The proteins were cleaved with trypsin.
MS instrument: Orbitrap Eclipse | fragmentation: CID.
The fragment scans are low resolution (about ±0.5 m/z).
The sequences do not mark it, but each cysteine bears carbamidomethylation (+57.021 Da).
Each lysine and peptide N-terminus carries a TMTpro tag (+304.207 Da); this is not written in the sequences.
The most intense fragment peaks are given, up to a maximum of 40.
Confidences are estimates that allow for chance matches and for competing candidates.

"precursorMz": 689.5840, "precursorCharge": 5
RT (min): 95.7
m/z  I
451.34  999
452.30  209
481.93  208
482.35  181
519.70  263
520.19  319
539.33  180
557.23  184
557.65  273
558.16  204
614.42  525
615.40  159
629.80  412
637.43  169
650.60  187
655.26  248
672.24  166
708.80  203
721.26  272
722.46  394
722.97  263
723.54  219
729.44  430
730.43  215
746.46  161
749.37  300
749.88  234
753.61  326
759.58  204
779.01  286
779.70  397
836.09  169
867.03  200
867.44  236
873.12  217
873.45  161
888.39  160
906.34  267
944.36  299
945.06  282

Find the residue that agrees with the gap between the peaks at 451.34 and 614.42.
The interval measures 163.08 and matches tyrosine (Y), residue mass 163.06.

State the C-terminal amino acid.
K (lysine).

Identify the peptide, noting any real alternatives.
KLNIPVVAILDTNCDPDEVDYK
How sure: 99%

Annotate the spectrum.
451.34 y1, 614.42 y2, 729.44 y3, 722.46 b8²⁺, 779.01 b9²⁺, 730.43 y3+i, 452.30 y1+i, 637.43 b6²⁺, 888.39 y12²⁺, 615.40 y2+i

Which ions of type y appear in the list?
y1, y2, y3 and y12.

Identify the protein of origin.
Small ribosomal subunit protein uS2 (rpsB, A0A291QG86), residues 179 to 200.

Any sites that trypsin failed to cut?
Number missed: 1, directly after K1.

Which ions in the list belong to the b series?
b6, b8 and b9.